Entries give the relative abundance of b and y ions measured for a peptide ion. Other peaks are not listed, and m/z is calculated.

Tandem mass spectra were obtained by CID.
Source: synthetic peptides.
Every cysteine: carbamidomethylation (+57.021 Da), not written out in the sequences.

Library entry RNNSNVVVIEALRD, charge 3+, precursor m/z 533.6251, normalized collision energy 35
1) 290.1459 (19) = y2
2) 343.1725 (9) = b6^2+
3) 358.7005 (7) = y6^2+
4) 385.1942 (7) = b3
5) 392.7067 (23) = b7^2+
6) 403.2299 (28) = y3
7) 408.2347 (12) = y7^2+
8) 442.2408 (42) = b8^2+
9) 457.7689 (9) = y8^2+
10) 472.2263 (2) = b4
11) 474.2671 (21) = y4
12) 498.7829 (33) = b9^2+
13) 507.3031 (12) = y9^2+
14) 563.3042 (26) = b10^2+
15) 564.3246 (2) = y10^2+
16) 586.2692 (5) = b5
17) 598.8228 (49) = b11^2+
18) 603.3097 (21) = y5
19) 607.8406 (40) = y11^2+
20) 655.3647 (37) = b12^2+
21) 664.8621 (5) = y12^2+
22) 685.3376 (19) = b6
23) 716.3937 (16) = y6
24) 733.4153 (100) = b13^2+
25) 784.4060 (14) = b7
26) 815.4622 (12) = y7
27) 883.4744 (9) = b8

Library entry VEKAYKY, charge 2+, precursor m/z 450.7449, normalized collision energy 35
1) 182.0812 (37) = y1
2) 229.1183 (35) = b2
3) 310.1761 (13) = y2
4) 336.6894 (42) = y5^2+
5) 357.2133 (9) = b3
6) 360.2080 (48) = b6^2+
7) 401.2107 (20) = y6^2+
8) 428.2504 (26) = b4
9) 473.2395 (14) = y3
10) 544.2766 (47) = y4
11) 591.3137 (23) = b5
12) 672.3715 (100) = y5
13) 719.4086 (42) = b6
14) 801.4141 (16) = y6

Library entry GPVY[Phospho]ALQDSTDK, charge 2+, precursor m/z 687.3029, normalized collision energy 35
1) 254.1499 (14) = b3
2) 262.1397 (6) = y2
3) 363.1874 (12) = y3
4) 450.2195 (48) = y4
5) 497.1796 (62) = b4
6) 565.2464 (83) = y5
7) 568.2167 (40) = b5
8) 610.2657 (33) = y10^2+
9) 658.7921 (36) = y11^2+
10) 681.3008 (6) = b6
11) 693.3050 (9) = y6
12) 806.3890 (68) = y7
13) 809.3593 (42) = b7
14) 877.4261 (100) = y8
15) 924.3863 (38) = b8
16) 1011.4183 (8) = b9
17) 1112.4659 (5) = b10
18) 1120.4558 (93) = y9
19) 1219.5242 (22) = y10
20) 1227.4929 (17) = b11

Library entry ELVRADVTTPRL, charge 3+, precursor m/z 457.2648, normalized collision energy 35
1) 132.1019 (4) = y1
2) 243.1339 (11) = b2
3) 285.1739 (19) = b5^2+
4) 294.1792 (19) = y5^2+
5) 342.2024 (7) = b3
6) 343.7134 (19) = y6^2+
7) 385.2558 (100) = y3
8) 392.2216 (44) = b7^2+
9) 401.2269 (4) = y7^2+
10) 436.7455 (11) = y8^2+
11) 442.7455 (19) = b8^2+
12) 486.3035 (70) = y4
13) 493.2693 (4) = b9^2+
14) 498.3035 (7) = b4
15) 514.7960 (15) = y9^2+
16) 541.7957 (7) = b10^2+
17) 564.3302 (22) = y10^2+
18) 587.3511 (96) = y5
19) 619.8462 (11) = b11^2+
20) 620.8723 (7) = y11^2+
21) 686.4196 (15) = y6
22) 783.4359 (37) = b7

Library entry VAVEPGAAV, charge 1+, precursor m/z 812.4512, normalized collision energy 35
1) 399.2238 (1) = b4
2) 414.2347 (100) = y5
3) 543.2773 (11) = y6
4) 553.2980 (2) = b6
5) 624.3351 (34) = b7
6) 642.3457 (4) = y7
7) 695.3723 (61) = b8

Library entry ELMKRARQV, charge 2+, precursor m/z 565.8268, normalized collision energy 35
1) 243.1339 (6) = b2
2) 374.1744 (3) = b3
3) 379.2432 (6) = y6^2+
4) 402.2459 (3) = y3
5) 443.2580 (39) = b7^2+
6) 444.7635 (6) = y7^2+
7) 473.2831 (17) = y4
8) 501.3055 (100) = y8^2+
9) 507.2873 (39) = b8^2+
10) 658.3705 (6) = b5

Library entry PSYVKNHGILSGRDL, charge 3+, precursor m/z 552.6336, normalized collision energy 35
1) 185.0921 (11) = b2
2) 202.1186 (1) = y3^2+
3) 230.6293 (3) = y4^2+
4) 247.1288 (7) = y2
5) 288.1630 (3) = b5^2+
6) 330.6874 (11) = y6^2+
7) 345.1845 (4) = b6^2+
8) 348.1554 (13) = b3
9) 387.2294 (4) = y7^2+
10) 403.2299 (7) = y3
11) 413.7140 (23) = b7^2+
12) 415.7402 (11) = y8^2+
13) 442.2247 (20) = b8^2+
14) 447.2238 (17) = b4
15) 460.2514 (30) = y4
16) 484.2696 (39) = y9^2+
17) 498.7667 (72) = b9^2+
18) 541.2911 (61) = y10^2+
19) 547.2834 (17) = y5
20) 555.3087 (1) = b10^2+
21) 575.3188 (10) = b5
22) 598.8248 (28) = b11^2+
23) 605.3386 (23) = y11^2+
24) 627.3355 (13) = b12^2+
25) 654.8727 (34) = y12^2+
26) 660.3675 (93) = y6
27) 689.3617 (100) = b6
28) 705.3860 (24) = b13^2+
29) 736.4044 (94) = y13^2+
30) 762.8995 (76) = b14^2+
31) 773.4516 (17) = y7
32) 779.9205 (70) = y14^2+
33) 826.4206 (10) = b7
34) 830.4730 (21) = y8
35) 883.4421 (3) = b8
36) 1081.5748 (4) = y10

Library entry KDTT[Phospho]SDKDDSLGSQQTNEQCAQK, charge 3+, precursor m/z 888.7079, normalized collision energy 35
1) 275.1714 (1) = y2
2) 345.1768 (2) = b3
3) 346.2085 (8) = y3
4) 428.6761 (9) = b7^2+
5) 489.7191 (3) = y8^2+
6) 506.2391 (18) = y4
7) 526.1909 (3) = b4
8) 543.7030 (4) = b9^2+
9) 553.7484 (2) = y9^2+
10) 587.2190 (3) = b10^2+
11) 613.2229 (4) = b5
12) 617.7776 (11) = y10^2+
13) 634.2977 (15) = y5
14) 643.7610 (8) = b11^2+
15) 661.2937 (2) = y11^2+
16) 672.2718 (7) = b12^2+
17) 689.8044 (8) = y12^2+
18) 715.7878 (6) = b13^2+
19) 728.2498 (12) = b6
20) 746.3464 (20) = y13^2+
21) 763.3403 (19) = y6
22) 779.8171 (19) = b14^2+
23) 789.8625 (27) = y14^2+
24) 843.8464 (65) = b15^2+
25) 847.3759 (8) = y15^2+
26) 856.3448 (100) = b7
27) 877.3832 (43) = y7
28) 894.3702 (2) = b16^2+
29) 904.8894 (1) = y16^2+
30) 951.3917 (7) = b17^2+
31) 968.9369 (16) = y17^2+
32) 971.3718 (7) = b8
33) 978.4309 (47) = y8
34) 1015.9130 (15) = b18^2+
35) 1026.4503 (8) = y18^2+
36) 1069.9664 (10) = y19^2+
37) 1079.9423 (14) = b19^2+
38) 1086.3987 (15) = b9
39) 1106.4895 (26) = y9
40) 1160.4734 (10) = y20^2+
41) 1173.4307 (3) = b10
42) 1195.4761 (9) = b21^2+
43) 1210.9972 (26) = y21^2+
44) 1234.5481 (7) = y10
45) 1259.5054 (26) = b22^2+
46) 1268.5107 (11) = y22^2+
47) 1286.5148 (10) = b11
48) 1321.5801 (5) = y11
49) 1343.5363 (4) = b12
50) 1378.6016 (9) = y12
51) 1430.5682 (1) = b13
52) 1558.6268 (2) = b14

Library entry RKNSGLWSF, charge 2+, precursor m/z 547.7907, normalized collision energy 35
1) 166.0863 (11) = y1
2) 243.6428 (1) = b4^2+
3) 253.1183 (28) = y2
4) 272.1535 (1) = b5^2+
5) 285.2033 (4) = b2
6) 328.6956 (2) = b6^2+
7) 399.2463 (29) = b3
8) 421.7352 (39) = b7^2+
9) 439.1976 (13) = y3
10) 465.2512 (100) = b8^2+
11) 469.7402 (3) = y8^2+
12) 486.2783 (8) = b4
13) 609.3031 (2) = y5
14) 656.3839 (47) = b6
15) 696.3351 (1) = y6
16) 810.3781 (2) = y7
17) 842.4631 (49) = b7
18) 929.4952 (8) = b8

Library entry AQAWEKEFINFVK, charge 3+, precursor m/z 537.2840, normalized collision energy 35
1) 200.1030 (7) = b2
2) 271.1401 (2) = b3
3) 384.2262 (2) = y6^2+
4) 422.2034 (2) = b7^2+
5) 495.7376 (2) = b8^2+
6) 507.2926 (5) = y4
7) 512.7949 (1) = y8^2+
8) 577.3162 (3) = y9^2+
9) 620.3766 (5) = y5
10) 670.3559 (19) = y10^2+
11) 682.8353 (1) = b11^2+
12) 705.8745 (100) = y11^2+
13) 767.4450 (2) = y6
14) 843.3995 (1) = b7

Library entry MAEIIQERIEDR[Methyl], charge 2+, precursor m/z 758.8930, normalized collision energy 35
1) 304.1616 (25) = y2
2) 332.1275 (12) = b3
3) 416.2196 (3) = y6^2+
4) 433.2041 (4) = y3
5) 445.2115 (8) = b4
6) 480.2489 (1) = y7^2+
7) 486.2526 (1) = b8^2+
8) 536.7909 (6) = y8^2+
9) 542.7946 (3) = b9^2+
10) 546.2882 (20) = y4
11) 558.2956 (8) = b5
12) 593.3329 (51) = y9^2+
13) 607.3159 (4) = b10^2+
14) 657.8542 (5) = y10^2+
15) 664.8294 (3) = b11^2+
16) 686.3542 (3) = b6
17) 693.3728 (10) = y11^2+
18) 702.3893 (14) = y5
19) 815.3968 (4) = b7
20) 831.4319 (2) = y6
21) 959.4905 (3) = y7
22) 971.4979 (9) = b8
23) 1072.5746 (2) = y8
24) 1084.5819 (8) = b9
25) 1185.6586 (12) = y9
26) 1213.6245 (64) = b10
27) 1328.6515 (100) = b11

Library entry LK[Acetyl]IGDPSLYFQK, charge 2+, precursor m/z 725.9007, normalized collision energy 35
1) 275.1714 (1) = y2
2) 284.1969 (43) = b2
3) 397.2809 (22) = b3
4) 422.2398 (9) = y3
5) 454.3024 (2) = b4
6) 569.3293 (28) = b5
7) 585.3031 (9) = y4
8) 669.3586 (8) = y11^2+
9) 698.3872 (2) = y5
10) 753.4141 (1) = b7
11) 785.4192 (1) = y6
12) 866.4982 (7) = b8
13) 882.4720 (67) = y7
14) 997.4989 (9) = y8
15) 1029.5615 (11) = b9
16) 1054.5204 (74) = y9
17) 1167.6045 (100) = y10
18) 1176.6299 (5) = b10
19) 1304.6885 (5) = b11

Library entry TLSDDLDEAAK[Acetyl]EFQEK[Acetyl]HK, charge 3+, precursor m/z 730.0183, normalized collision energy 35
1) 215.1390 (1) = b2
2) 711.3784 (4) = y5
3) 714.8595 (2) = y11^2+
4) 772.3730 (4) = y12^2+
5) 828.9150 (3) = y13^2+
6) 886.4285 (4) = y14^2+
7) 943.9420 (5) = y15^2+
8) 987.4894 (100) = y7